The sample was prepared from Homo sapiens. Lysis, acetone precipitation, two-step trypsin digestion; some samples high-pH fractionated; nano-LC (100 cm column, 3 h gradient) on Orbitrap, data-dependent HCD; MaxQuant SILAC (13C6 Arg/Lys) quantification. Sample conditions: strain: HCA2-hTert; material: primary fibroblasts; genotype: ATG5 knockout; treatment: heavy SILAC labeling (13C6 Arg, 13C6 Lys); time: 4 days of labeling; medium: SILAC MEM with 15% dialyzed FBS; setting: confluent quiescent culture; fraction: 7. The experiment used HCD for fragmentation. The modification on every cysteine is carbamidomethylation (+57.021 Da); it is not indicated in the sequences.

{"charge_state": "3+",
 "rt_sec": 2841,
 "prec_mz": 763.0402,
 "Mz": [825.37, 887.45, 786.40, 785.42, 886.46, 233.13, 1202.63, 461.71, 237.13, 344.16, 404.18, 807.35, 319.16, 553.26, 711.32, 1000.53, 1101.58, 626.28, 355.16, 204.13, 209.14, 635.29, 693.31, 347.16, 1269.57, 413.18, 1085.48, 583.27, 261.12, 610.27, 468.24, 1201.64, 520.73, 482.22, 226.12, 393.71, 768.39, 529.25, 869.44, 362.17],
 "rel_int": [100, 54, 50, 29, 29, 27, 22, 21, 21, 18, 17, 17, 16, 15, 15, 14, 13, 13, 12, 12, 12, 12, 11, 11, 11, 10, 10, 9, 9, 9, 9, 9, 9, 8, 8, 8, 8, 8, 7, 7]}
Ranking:
1. HVNMAGTNPYTTITPQEIN[Deamidated]GK, probability 0.99
Modified residues: deamidation on N19
Monoisotopic mass: 2286.0950 Da
Error: +1.6 ppm
Share of listed intensity explained: 86%
Cleavages seen: 14 of 20
Protein match: Alpha-actinin-1 (ACTN1, P12814)
Protein positions: 583-603
Taxon: Homo sapiens
Neutral mass: 2286.099 Da
Order not shown by the fragments: H1-V2, N3-M4, P15-I18, G20-K21
Assignments: y2 +GK 204.13, y3 +N[Deamidated] 319.16, y7 786.40, y7++ 393.71, y8 +T 887.45, y9 +I 1000.53, y10 +T 1101.58, y11 +T 1202.63, b2 +HV 237.13, b4 +NM 482.22, b5 +A 553.26, b6 +G 610.27, b7 +T 711.32, b8 +N 825.37, b8++ 413.18, b9++ +P 461.71, b10 +Y 1085.48, y7-H2O 768.39, y8-H2O 869.44, b7-H2O 693.31, b7-H2O++ 347.16, b8-H2O 807.35, b8-H2O++ 404.18, b12-H2O 1269.57, b12-H2O++ 635.29, a2 209.14, int(PQ) 226.12, int(PY-CO) 233.13, int(PY) 261.12, int(PYT-H2O) 344.16, int(PQE) 355.16, int(PYT) 362.17, int(PQEI) 468.24, int(PQEIN[Deamidated]) 583.27